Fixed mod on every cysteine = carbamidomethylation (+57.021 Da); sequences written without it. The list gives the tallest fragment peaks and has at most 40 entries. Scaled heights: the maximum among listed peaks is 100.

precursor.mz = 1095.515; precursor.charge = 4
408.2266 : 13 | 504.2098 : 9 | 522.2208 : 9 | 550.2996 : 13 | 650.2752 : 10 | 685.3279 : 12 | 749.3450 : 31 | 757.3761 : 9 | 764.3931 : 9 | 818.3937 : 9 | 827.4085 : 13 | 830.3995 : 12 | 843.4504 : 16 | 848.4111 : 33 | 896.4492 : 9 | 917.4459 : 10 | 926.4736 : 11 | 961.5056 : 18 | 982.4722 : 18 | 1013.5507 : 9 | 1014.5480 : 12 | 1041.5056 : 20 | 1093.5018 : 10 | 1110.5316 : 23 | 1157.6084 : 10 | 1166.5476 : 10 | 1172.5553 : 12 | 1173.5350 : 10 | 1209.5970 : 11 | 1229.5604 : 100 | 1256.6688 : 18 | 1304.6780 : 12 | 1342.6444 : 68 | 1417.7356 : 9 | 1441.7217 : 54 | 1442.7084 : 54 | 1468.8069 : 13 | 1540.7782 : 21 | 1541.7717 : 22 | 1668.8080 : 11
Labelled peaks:
mz,ion
1110.5316,y10
982.4722,y9
408.2266,y3
550.2996,y5
1209.5970,y11
1093.5018,y10-NH3
764.3931,y7
Proposed peptide: LQIQCVVEDDKVGTDMLEEQITAFEDYVQSMDVAAFNK, probability 0.60; none of these, probability 0.40
Observed mass: 4378.031 Da

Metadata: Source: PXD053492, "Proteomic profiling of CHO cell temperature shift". The sample under study is from Cricetulus griseus. The sample: strain: CHO-K1 (monoclonal antibody producing); material: cells; medium: SFM-II; treatment: 37 °C (no shift). The proteins underwent trypsin digestion. Setup: Orbitrap Eclipse, HCD.